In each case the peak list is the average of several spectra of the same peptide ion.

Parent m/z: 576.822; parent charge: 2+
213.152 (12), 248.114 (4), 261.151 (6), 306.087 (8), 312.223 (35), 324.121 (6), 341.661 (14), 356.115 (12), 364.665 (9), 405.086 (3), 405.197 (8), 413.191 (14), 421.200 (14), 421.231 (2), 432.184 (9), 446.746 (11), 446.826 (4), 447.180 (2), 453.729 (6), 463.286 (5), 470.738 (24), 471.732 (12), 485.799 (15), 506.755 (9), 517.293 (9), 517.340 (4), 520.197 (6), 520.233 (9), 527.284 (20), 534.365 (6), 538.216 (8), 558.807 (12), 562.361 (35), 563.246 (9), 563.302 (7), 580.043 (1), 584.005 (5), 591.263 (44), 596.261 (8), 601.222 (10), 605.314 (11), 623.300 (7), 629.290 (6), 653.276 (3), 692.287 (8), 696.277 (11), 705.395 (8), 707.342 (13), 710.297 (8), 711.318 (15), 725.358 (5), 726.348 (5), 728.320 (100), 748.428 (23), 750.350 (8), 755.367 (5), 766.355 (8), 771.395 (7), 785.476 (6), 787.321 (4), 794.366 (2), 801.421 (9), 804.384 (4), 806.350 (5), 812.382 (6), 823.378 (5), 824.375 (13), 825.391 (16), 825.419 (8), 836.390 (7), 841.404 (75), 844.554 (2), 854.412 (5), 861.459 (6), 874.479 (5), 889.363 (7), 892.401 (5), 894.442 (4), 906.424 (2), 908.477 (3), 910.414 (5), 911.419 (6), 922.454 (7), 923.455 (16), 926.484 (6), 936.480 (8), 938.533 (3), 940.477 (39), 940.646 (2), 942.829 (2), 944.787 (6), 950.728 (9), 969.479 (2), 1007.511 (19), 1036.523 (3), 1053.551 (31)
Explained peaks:
ion	m/z
b2	213.152
y2	261.151
b3	312.223
HAN(deam) internal	324.121
y7^2	364.665
y4	405.197
y8^2	421.200
b9^2	446.746
y9^2	470.738
y5	520.233
y10^2	527.284
a5	534.365
b5	562.361
y6	591.263
y7-18	710.297
y7	728.320
b7	748.428
y8-18	823.378
y8-17	824.375
y8	841.404
b9-18	874.479
y9-18	922.454
y9-17	923.455
y9	940.477
y10-17	1036.523
y10	1053.551
Possible peptides:
#1 VLVLHAN(deam)SGNK | 0.99
Modified residues: deamidation on N7
Stretches of unproven order: S8-G9, N10-K11

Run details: Sample from Zea mays. Tandem mass spectra were obtained by CID.